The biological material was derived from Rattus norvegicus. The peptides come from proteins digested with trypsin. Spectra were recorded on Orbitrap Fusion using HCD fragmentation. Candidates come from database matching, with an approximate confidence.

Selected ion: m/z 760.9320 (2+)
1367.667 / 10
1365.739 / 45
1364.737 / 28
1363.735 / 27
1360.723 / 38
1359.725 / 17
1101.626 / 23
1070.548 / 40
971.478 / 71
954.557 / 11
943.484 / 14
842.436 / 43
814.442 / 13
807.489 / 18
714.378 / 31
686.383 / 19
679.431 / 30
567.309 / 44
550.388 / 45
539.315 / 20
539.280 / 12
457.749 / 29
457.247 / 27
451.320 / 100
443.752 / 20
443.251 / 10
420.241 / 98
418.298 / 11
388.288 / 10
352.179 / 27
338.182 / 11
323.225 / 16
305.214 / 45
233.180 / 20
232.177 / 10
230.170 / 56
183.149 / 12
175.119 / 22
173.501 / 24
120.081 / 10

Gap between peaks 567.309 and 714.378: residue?
The gap equals 147.069 and corresponds to phenylalanine (F), which has a residue mass of 147.068.

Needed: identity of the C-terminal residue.
That is lysine (K).

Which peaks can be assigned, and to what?
451.320 is y(1), 550.388 is y(2), 679.431 is y(3), 807.489 is y(4), 954.557 is y(5), 1101.626 is y(6), 420.241 is b(1), 567.309 is b(2), 714.378 is b(3), 842.436 is b(4), 971.478 is b(5), 1070.548 is b(6), 539.315 is a(2), 686.383 is a(3), 814.442 is a(4), 943.484 is a(5), 120.081 is imm F, 305.214 is cleaved tag

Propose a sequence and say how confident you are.
[+304.2071]-DFFQEVK[+304.2071]
ID confidence: 99%
Other possibilities: none

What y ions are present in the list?
y1, y2, y3, y4, y5 and y6.

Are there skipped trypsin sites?
Zero.

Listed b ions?
b1, b2, b3, b4, b5 and b6.